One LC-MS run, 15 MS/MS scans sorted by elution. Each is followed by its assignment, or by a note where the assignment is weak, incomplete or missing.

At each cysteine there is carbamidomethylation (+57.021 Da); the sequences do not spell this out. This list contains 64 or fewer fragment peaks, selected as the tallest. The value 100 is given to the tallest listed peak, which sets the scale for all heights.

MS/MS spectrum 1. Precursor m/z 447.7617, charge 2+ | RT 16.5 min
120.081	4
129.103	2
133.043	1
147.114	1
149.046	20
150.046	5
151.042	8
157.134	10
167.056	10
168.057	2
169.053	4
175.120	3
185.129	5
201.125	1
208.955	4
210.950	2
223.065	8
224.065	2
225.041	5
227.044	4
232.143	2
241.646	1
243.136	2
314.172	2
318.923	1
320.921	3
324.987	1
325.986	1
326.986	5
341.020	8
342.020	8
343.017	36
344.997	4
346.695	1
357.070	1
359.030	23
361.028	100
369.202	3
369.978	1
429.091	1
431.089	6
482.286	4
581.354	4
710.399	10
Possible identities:
* ALEVIHGR (confidence 90%)
Monoisotopic mass: 893.5083 Da | Precursor mass error: +0.6 ppm | Bonds covered: 6 of 7 | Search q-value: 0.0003 | From protein: Chlorophyll a-b binding protein 3, chloroplastic (LHCB3, Q9S7M0) | Protein positions: 94-101 | Protein's organism: Arabidopsis thaliana | Precursor neutral mass: 893.509 Da
Annotation: a2 (157.134) | y1 (175.120) | b2 (185.129) | y2 (232.143) | y4^2 (241.646) | b3 (314.172) | y6-H2O^2 (346.695) | y3 (369.202) | y4 (482.286) | y5 (581.354) | y6 (710.399)

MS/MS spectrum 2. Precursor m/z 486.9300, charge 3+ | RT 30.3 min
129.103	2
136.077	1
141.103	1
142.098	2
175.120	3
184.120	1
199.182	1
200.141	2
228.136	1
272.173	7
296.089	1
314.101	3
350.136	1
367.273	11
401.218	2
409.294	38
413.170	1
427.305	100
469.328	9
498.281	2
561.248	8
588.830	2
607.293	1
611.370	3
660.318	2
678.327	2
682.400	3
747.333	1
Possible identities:
* APGGPPSNVAISHVR (confidence 90%)
Monoisotopic mass: 1457.7739 Da | Precursor mass error: -3.9 ppm | Bonds covered: 6 of 14 | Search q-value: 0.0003 | Precursor neutral mass: 1457.768 Da
Annotation: a2 (141.103) | y1 (175.120) | y4 (498.281) | y11^2 (588.830) | y5 (611.370) | b8-H2O (660.318) | b8 (678.327) | y6 (682.400)

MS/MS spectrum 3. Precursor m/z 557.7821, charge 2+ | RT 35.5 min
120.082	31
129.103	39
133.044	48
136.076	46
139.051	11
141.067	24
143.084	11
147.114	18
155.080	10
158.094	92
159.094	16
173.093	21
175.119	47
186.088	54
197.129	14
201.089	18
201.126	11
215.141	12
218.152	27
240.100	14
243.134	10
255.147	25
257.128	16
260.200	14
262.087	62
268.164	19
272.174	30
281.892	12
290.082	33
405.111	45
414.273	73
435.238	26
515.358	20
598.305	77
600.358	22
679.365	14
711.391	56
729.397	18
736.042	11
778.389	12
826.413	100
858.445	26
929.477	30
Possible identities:
* NAAEEWPVAK (confidence 99%)
Monoisotopic mass: 1113.5455 Da | Precursor mass error: +3.7 ppm | Bonds covered: 7 of 9 | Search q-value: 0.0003 | Precursor neutral mass: 1113.550 Da
Annotation: y1-H2O (129.103) | y1 (147.114) | a2 (158.094) | immonium W (159.094) | b2 (186.088) | y2-NH3 (201.126) | y2 (218.152) | b3-NH3 (240.100) | b3 (257.128) | y4 (414.273) | y5 (600.358) | y6-H2O (711.391) | y6 (729.397) | y7 (858.445) | y8 (929.477)
Another precursor seems to contribute: CEDIYYPR, charge 2, m/z 558.24; its peaks: y1 (175.119) | y2 (272.174) | b2 (290.082) | b3 (405.111) | y3 (435.238) | y4 (598.305) | y6 (826.413)

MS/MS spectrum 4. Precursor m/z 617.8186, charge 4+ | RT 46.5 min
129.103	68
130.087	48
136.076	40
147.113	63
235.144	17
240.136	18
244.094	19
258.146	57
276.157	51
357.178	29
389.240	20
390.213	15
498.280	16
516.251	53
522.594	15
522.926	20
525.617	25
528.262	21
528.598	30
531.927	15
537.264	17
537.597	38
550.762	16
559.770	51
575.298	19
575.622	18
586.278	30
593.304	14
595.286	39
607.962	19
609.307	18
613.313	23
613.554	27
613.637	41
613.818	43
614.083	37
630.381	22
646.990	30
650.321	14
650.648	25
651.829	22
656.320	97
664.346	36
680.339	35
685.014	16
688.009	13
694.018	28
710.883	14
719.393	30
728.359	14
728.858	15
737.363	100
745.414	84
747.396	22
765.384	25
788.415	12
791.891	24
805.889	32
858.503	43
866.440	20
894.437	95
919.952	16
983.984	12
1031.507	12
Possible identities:
* RYVSSATEHSAIGNHIDQLIEK (confidence 99%)
Monoisotopic mass: 2467.2455 Da | Precursor mass error: -0.1 ppm | Bonds covered: 17 of 21 | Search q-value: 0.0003 | Precursor neutral mass: 2467.245 Da
Annotation: y1-H2O (129.103) | y1-NH3 (130.087) | immonium Y (136.076) | y1 (147.113) | internal DQ (244.094) | y2-H2O (258.146) | y2 (276.157) | internal IDQ (357.178) | y3 (389.240) | y8^2 (498.280) | b9^2 (516.251) | y14^3 (525.617) | b15^3 (537.597) | b10-H2O^2 (550.762) | b10^2 (559.770) | b16^3 (575.298) | b11-H2O^2 (586.278) | b5 (593.304) | b11^2 (595.286) | precursor-H2O^4 (613.313) | b17^3 (613.637) | y5 (630.381) | b12^2 (651.829) | b18^3 (656.320) | b6 (664.346) | b13^2 (680.339) | b19^3 (694.018) | y13-NH3^2 (710.883) | y13^2 (719.393) | b14-H2O^2 (728.359) | b14-NH3^2 (728.858) | b14^2 (737.363) | y6 (745.414) | b7 (765.384) | b15^2 (805.889) | y7 (858.503) | a8 (866.440) | b8 (894.437) | b17^2 (919.952) | b18^2 (983.984) | b9 (1031.507)

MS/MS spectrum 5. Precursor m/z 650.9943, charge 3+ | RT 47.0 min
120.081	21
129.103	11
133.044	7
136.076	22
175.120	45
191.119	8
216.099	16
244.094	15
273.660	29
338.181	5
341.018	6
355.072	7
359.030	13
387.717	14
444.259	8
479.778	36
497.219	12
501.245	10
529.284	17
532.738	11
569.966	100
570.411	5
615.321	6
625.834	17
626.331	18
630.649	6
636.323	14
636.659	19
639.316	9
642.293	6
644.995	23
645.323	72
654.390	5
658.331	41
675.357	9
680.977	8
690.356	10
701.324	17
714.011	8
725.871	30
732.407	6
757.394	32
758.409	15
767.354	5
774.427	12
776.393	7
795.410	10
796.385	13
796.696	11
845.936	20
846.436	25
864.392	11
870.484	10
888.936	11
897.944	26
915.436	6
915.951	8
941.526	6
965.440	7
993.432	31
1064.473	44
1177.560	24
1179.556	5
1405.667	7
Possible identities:
* VAAFEWTGDSIVYSHLR (confidence 90%)
Monoisotopic mass: 1949.9636 Da | Precursor mass error: -1.3 ppm | Bonds covered: 4 of 16 | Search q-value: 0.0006 | Precursor neutral mass: 1949.961 Da
Annotation: immonium F (120.081) | immonium Y (136.076) | y1 (175.120) | y5^2 (338.181) | y6^2 (387.717) | y7^2 (444.259) | internal YSHL (501.245) | y11-H2O^2 (615.321) | precursor-H2O^3 (644.995) | precursor-NH3^3 (645.323) | y5-NH3 (658.331) | y5 (675.357) | y6-NH3 (757.394) | y6 (774.427) | y7-NH3 (870.484) | b16^2 (888.936) | b10 (1064.473) | b11 (1177.560)

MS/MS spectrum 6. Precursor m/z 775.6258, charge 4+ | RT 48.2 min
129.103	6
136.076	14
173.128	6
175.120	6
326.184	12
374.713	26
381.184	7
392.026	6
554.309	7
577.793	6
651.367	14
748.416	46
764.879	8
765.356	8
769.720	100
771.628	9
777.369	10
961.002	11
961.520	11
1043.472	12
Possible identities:
* KNVAASQDDNIVLM(ox)NQYNTSEPPPNAPR (confidence 60%)
Precursor neutral mass: 3098.474 Da
Annotation: immonium Y (136.076) | y1 (175.120) | y6^2 (326.184) | y7^2 (374.713) | y5 (554.309) | y6 (651.367) | y7 (748.416) | b10 (1043.472)

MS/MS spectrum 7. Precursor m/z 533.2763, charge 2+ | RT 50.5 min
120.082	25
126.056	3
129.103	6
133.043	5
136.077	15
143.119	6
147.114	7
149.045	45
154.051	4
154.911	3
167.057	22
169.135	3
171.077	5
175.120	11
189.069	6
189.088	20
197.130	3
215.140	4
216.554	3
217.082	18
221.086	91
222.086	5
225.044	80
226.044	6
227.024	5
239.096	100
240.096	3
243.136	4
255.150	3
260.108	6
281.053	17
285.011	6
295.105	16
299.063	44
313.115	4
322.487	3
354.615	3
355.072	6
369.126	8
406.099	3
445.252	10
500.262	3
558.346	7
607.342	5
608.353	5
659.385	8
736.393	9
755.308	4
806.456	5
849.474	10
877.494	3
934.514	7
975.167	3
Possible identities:
* MGAFTLGVNR (confidence 90%)
Monoisotopic mass: 1064.5437 Da | Precursor mass error: -5.3 ppm | Bonds covered: 7 of 9 | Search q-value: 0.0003 | Precursor neutral mass: 1064.538 Da
Annotation: immonium F (120.082) | y1 (175.120) | b2 (189.069) | b3 (260.108) | y4 (445.252) | y5 (558.346) | y6 (659.385) | y7 (806.456) | y8 (877.494) | y9 (934.514)

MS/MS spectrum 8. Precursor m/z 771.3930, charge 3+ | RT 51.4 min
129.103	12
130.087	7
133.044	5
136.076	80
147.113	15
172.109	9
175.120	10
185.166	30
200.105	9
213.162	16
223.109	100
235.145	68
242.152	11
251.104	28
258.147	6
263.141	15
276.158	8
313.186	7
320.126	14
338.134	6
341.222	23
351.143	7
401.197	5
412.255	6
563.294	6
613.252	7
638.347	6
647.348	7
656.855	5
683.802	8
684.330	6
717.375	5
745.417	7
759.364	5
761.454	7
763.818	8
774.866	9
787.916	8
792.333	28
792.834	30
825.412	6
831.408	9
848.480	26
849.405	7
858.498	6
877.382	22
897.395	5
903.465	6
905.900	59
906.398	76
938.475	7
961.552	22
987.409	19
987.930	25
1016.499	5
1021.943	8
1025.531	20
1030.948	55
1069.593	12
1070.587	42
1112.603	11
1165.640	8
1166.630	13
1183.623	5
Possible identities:
* YVSSATEHSAIGNHIDQLIEK (confidence 90%)
Monoisotopic mass: 2311.1444 Da | Precursor mass error: +5.5 ppm | Bonds covered: 8 of 20 | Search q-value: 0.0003 | Precursor neutral mass: 2311.157 Da
Annotation: y1-H2O (129.103) | y1-NH3 (130.087) | immonium Y (136.076) | y1 (147.113) | a2 (235.145) | internal AIG (242.152) | y2-H2O (258.147) | b2 (263.141) | y2 (276.158) | y6 (745.417) | y14^2 (787.916) | y7 (858.498) | b17-NH3^2 (897.395) | y17^2 (938.475) | y19-H2O^2 (1016.499) | y19^2 (1025.531) | y10 (1166.630)

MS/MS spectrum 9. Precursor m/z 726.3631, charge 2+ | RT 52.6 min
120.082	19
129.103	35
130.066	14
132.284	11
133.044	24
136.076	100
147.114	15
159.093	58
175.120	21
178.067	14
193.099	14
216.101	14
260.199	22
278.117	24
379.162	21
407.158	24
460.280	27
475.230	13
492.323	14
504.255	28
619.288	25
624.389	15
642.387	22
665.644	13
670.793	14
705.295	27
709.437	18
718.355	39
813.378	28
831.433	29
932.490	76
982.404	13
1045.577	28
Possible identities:
* GGYEITIVDASNGR (confidence 99%)
Monoisotopic mass: 1450.7052 Da | Precursor mass error: +4.4 ppm | Bonds covered: 8 of 13 | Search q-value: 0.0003 | Precursor neutral mass: 1450.712 Da
Annotation: immonium Y (136.076) | y1 (175.120) | b3 (278.117) | a4 (379.162) | b4 (407.158) | y5 (504.255) | y6 (619.288) | y7 (718.355) | y8 (831.433) | y9 (932.490) | y10 (1045.577)

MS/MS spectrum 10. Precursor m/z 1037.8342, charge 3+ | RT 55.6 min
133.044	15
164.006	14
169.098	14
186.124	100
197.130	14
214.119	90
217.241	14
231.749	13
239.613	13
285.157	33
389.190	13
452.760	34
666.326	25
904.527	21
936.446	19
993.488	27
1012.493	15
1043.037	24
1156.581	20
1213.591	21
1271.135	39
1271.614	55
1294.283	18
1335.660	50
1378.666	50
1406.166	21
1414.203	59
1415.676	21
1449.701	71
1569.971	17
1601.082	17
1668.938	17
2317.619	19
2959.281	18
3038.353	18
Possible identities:
* NVAASQDDNIVLMNQYNTSEPPPNAPRR (confidence 90%)
Monoisotopic mass: 3110.4840 Da | Precursor mass error: -1.0 ppm | Bonds covered: 8 of 27 | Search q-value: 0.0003 | Precursor neutral mass: 3110.481 Da
Annotation: internal AP (169.098) | a2 (186.124) | b2 (214.119) | b3 (285.157) | y8^2 (452.760) | y8 (904.527) | y16^2 (936.446) | y21^2 (1213.591) | y22^2 (1271.135) | y12 (1335.660) | y24^2 (1378.666) | y26^2 (1449.701)

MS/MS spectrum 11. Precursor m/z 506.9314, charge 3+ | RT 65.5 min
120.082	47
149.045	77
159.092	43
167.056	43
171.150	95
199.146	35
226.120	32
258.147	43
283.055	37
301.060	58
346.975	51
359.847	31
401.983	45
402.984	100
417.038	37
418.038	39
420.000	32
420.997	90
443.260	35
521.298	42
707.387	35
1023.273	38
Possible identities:
* VVPQECVWFVQK (confidence 90%)
Monoisotopic mass: 1517.7701 Da | Precursor mass error: +1.5 ppm | Bonds covered: 3 of 11 | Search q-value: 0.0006 | Precursor neutral mass: 1517.772 Da
Annotation: immonium F (120.082) | immonium W (159.092) | a2 (171.150) | b2 (199.146) | y2-NH3 (258.147) | y4 (521.298) | y5 (707.387)

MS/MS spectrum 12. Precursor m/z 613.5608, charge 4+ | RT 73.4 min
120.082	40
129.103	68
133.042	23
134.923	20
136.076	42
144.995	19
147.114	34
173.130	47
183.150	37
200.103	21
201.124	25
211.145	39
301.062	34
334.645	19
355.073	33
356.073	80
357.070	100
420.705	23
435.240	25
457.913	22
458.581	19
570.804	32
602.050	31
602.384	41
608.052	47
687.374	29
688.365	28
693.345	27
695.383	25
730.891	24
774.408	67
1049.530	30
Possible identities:
* LPLFGCTDSAQVLKEVEECKK (confidence 90%)
Monoisotopic mass: 2450.2185 Da | Precursor mass error: -1.8 ppm | Bonds covered: 7 of 20 | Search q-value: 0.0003 | Precursor neutral mass: 2450.214 Da
Annotation: immonium F (120.082) | y1-H2O (129.103) | immonium C(cam) (133.042) | y1 (147.114) | a2 (183.150) | b2 (211.145) | y3 (435.240) | y11^2 (695.383) | y12^2 (730.891) | y13^2 (774.408) | y8 (1049.530)

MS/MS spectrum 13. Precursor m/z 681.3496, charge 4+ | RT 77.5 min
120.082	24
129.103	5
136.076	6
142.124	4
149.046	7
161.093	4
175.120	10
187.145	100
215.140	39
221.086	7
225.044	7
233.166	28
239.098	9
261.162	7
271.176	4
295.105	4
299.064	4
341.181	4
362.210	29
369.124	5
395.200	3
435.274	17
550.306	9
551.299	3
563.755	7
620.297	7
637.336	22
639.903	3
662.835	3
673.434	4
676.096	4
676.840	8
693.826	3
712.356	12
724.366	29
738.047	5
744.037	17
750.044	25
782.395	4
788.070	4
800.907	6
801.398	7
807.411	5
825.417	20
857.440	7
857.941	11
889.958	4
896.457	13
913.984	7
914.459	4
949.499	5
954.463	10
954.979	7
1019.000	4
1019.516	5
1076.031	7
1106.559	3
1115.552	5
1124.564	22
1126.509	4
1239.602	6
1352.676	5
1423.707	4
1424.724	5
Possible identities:
* TIFIPDKECQRPDLLATSSDFLR (confidence 99%)
Monoisotopic mass: 2721.3796 Da | Precursor mass error: -3.8 ppm | Bonds covered: 15 of 22 | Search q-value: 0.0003 | From protein: WD repeat-containing protein LWD1 (LWD1, Q9LPV9) | Protein positions: 87-109 | Protein's organism: Arabidopsis thaliana | Precursor neutral mass: 2721.369 Da
Annotation: immonium F (120.082) | y1 (175.120) | a2 (187.145) | b2 (215.140) | internal IF-CO (233.166) | internal IF (261.162) | y2-NH3 (271.176) | b3 (362.210) | y3 (435.274) | y4 (550.306) | y5 (637.336) | y6 (724.366) | y19^3 (750.044) | b13^2 (800.907) | y7-H2O (807.411) | y7 (825.417) | b14^2 (857.440) | b14^2 M+1 (857.941) | y15^2 (889.958) | y8 (896.457) | b15^2 (913.984) | b16^2 (949.499) | y16^2 (954.463) | y18^2 (1076.031) | y19-H2O^2 (1115.552) | y19^2 (1124.564)

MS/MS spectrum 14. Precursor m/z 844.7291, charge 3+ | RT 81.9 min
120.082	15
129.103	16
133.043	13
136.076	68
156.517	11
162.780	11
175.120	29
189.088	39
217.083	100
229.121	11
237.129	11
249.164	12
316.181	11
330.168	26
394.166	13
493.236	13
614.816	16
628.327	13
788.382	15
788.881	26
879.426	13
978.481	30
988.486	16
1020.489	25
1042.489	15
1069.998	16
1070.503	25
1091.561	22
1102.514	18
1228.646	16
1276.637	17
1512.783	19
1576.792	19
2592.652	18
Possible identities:
* SEIYTYEAPWHIYAM(ox)NWSVR (confidence 90%)
Monoisotopic mass: 2531.1580 Da | Precursor mass error: +3.0 ppm | Bonds covered: 7 of 19 | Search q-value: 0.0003 | From protein: WD repeat-containing protein LWD1 (LWD1, Q9LPV9) | Protein positions: 19-38 | Protein's organism: Arabidopsis thaliana | Precursor neutral mass: 2531.165 Da
Annotation: immonium Y (136.076) | y1 (175.120) | a2 (189.088) | b2 (217.083) | b3 (330.168) | internal TYE (394.166) | b4 (493.236) | y12^2 (788.382) | y12^2 M+1 (788.881) | y7 (879.426) | y8-CH4SO (978.481) | y16-CH4SO^2 (988.486) | y16^2 (1020.489) | y8 (1042.489)

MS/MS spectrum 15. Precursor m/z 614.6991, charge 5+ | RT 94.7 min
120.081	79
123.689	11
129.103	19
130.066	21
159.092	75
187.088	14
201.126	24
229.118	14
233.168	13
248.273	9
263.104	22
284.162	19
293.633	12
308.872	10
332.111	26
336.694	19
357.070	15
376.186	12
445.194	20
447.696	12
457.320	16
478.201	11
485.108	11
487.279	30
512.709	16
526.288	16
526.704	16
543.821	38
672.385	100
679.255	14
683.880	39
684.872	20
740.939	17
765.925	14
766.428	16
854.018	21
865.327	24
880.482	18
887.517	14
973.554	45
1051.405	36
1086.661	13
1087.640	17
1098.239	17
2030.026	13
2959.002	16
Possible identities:
* SKCDGMDAWIFDIDDTLLSTIPYHKK (confidence 90%)
Monoisotopic mass: 3068.4623 Da | Precursor mass error: -1.0 ppm | Bonds covered: 7 of 25 | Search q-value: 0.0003 | From protein: (thale cress) hypothetical protein (AXX17_At1g03340, A0A178WEF3) | Protein positions: 113-138 | Protein's organism: Arabidopsis thaliana | Precursor neutral mass: 3068.459 Da
Annotation: immonium F (120.081) | y1-H2O (129.103) | immonium W (159.092) | internal LS (201.126) | internal DI (229.118) | internal FD (263.104) | internal DDT (332.111) | y5^2 (336.694) | internal IFD (376.186) | internal IDDT (445.194) | y8^2 (487.279) | y9^2 (543.821) | y5 (672.385) | b6 (679.255) | y13^2 (765.925) | y13^2 M+1 (766.428) | b8 (865.327) | y8 (973.554) | b9 (1051.405)

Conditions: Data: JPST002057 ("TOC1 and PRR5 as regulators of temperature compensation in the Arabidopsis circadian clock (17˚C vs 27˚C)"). Species sampled: Arabidopsis thaliana. The digestion used trypsin. MS instrument: Orbitrap Exploris 480 | fragmentation: HCD.